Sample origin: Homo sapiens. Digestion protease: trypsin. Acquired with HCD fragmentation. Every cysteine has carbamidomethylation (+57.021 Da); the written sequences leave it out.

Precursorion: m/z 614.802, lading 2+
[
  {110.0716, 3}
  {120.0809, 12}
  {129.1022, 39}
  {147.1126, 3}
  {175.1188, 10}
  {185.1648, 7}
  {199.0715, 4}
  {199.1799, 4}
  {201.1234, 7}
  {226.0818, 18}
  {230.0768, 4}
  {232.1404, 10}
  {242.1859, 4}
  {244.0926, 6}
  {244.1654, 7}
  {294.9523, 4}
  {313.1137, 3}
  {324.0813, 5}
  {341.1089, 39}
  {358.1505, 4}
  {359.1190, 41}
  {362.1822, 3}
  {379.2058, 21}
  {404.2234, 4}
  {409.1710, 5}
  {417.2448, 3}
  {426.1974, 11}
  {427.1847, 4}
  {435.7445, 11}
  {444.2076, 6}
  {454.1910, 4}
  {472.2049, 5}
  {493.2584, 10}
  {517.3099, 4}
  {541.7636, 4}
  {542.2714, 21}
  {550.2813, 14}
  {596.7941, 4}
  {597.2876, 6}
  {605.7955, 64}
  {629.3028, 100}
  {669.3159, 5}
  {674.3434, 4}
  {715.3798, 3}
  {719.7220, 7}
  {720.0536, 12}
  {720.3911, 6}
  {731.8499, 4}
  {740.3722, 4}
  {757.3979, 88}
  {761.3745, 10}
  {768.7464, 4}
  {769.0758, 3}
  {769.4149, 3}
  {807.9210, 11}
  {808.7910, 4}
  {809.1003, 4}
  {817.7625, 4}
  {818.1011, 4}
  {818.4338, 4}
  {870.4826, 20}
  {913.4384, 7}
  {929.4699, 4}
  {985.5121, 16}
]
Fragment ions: 120.08 is imm F; 175.12 is y1; 226.08 is b2-H2O; 230.08 is int. ND; 232.14 is y2; 242.19 is int. IK; 244.09 is b2; 341.11 is b3-H2O; 359.12 is b3; 362.18 is y3-NH3; 379.21 is y3; 435.74 is y7^2; 444.21 is a4; 454.19 is b4-H2O; 472.20 is b4; 493.26 is y8^2; 541.76 is y9-NH3^2; 542.27 is y4; 550.28 is y9^2; 605.80 is precursor-H2O^2; 629.30 is y5; 669.32 is b6-H2O; 740.37 is y6-NH3; 757.40 is y6; 870.48 is y7; 985.51 is y8
Best candidate: ENDIKSYFGR (prob. 99%)
Molecular formula: C54H81N15O18
Calculated mass: 1227.5884 Da
Share of listed intensity explained: 70%
Cleavages seen: 9 of 9
Protein match: Flap endonuclease 1 (FEN1, P39748)
Position in protein: 20-29